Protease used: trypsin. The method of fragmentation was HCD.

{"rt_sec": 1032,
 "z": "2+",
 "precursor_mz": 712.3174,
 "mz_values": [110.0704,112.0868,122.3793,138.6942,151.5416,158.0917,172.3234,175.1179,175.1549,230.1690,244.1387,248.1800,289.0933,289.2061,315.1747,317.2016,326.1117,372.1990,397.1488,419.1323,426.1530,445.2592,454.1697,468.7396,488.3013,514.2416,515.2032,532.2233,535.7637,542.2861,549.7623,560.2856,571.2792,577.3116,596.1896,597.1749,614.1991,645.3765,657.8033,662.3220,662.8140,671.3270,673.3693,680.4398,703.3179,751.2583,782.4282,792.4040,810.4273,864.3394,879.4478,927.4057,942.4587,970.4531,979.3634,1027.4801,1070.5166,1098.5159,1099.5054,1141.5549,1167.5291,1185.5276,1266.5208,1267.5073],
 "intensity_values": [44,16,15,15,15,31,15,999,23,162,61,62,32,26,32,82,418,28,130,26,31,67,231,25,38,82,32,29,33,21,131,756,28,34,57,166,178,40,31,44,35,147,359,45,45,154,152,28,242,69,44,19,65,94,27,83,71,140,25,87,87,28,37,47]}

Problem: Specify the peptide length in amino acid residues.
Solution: It has 10 residues.

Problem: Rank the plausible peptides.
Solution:
1) [TMT6plex]-SQDLHC[Carbamidomethyl]GAC[Trioxidation]R [90%]

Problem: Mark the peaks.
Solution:
175.12	y1
326.11	y2
397.15	y3
454.17	y4
614.20	y5
751.26	y6
864.34	y7
979.36	y8
317.20	b1
445.26	b2
560.29	b3
673.37	b4
810.43	b5
970.45	b6
1027.48	b7
514.24	b7 2+
1098.52	b8
549.76	b8 2+
158.09	y1-NH3
597.17	y5-NH3
289.21	a1
645.38	a4
782.43	a5
942.46	a6
1070.52	a8
289.09	C[Carbamidomethyl]GA internal
426.15	HC[Carbamidomethyl]GA internal
110.07	imm H
112.09	imm R-NH3
230.17	whole tag

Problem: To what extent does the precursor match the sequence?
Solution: The computed m/z is 712.3164; the error is therefore +1.4 ppm.

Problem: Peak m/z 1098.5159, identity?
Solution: m/z 1098.5159 is b8: the first 8 residues (SQDLHCGA), charge 1+.

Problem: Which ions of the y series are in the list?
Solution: y1, y2, y3, y4, y5, y6, y7 and y8.